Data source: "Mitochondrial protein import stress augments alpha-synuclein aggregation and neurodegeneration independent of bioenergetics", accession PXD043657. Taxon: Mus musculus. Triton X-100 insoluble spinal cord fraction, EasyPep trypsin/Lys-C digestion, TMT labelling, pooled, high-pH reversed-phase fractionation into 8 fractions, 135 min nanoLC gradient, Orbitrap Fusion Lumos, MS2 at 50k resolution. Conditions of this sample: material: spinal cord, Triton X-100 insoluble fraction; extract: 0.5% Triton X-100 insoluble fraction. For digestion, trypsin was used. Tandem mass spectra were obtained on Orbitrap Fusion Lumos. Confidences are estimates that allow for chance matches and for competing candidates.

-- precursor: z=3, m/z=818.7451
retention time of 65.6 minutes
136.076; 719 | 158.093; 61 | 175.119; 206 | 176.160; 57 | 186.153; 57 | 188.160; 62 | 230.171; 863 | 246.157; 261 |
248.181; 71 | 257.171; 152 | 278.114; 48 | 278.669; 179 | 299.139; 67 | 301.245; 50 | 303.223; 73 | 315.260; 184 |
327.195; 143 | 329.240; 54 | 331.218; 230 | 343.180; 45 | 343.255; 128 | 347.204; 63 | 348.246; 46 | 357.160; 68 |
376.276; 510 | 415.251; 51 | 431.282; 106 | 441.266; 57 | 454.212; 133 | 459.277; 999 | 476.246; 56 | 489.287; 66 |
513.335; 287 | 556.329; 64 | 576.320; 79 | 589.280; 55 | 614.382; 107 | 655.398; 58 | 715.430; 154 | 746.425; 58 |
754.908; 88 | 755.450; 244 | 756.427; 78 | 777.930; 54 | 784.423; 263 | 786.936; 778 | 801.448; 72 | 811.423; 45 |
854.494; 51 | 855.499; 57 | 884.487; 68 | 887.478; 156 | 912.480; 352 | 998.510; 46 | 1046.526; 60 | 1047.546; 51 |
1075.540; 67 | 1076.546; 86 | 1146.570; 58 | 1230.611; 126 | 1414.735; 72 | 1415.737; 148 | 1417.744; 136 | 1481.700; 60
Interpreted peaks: 376.276 y1; 513.335 y2; 257.171 y2^2; 614.382 y3; 715.430 y4; 887.478 y6; 331.218 b1; 459.277 b2; 556.329 b3; 784.423 b5; 912.480 b6; 1075.540 b7; 998.510 y7-NH3; 441.266 b2-H2O; 303.223 a1; 431.282 a2; 756.427 a5; 884.487 a6; 1047.546 a7; 278.114 internal YN; 357.160 internal PMQ; 454.212 internal QPPM; 136.076 imm Y; 230.171 tag ion; 1076.546 b7 iso1
Likeliest peptide: [TMT6plex]-TQPPMQYYNSQGDTTHK[TMT6plex], probability 99%
PTMs: a TMT 6/10/11-plex tag on the N-terminus and a TMT 6/10/11-plex tag on K17 | Molecular formula: C101[13C]8H166N26[15N]2O34S | Calculated mass: 2453.2051 Da | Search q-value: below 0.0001 | Protein match: Plakophilin-4 (Pkp4, Q68FH0) | Position in protein: 1064-1080 | Protein's organism: Mus musculus | Precursor neutral mass: 2453.213 Da | Order not shown by the fragments: P4-M5, Y8-Q11, G12-D13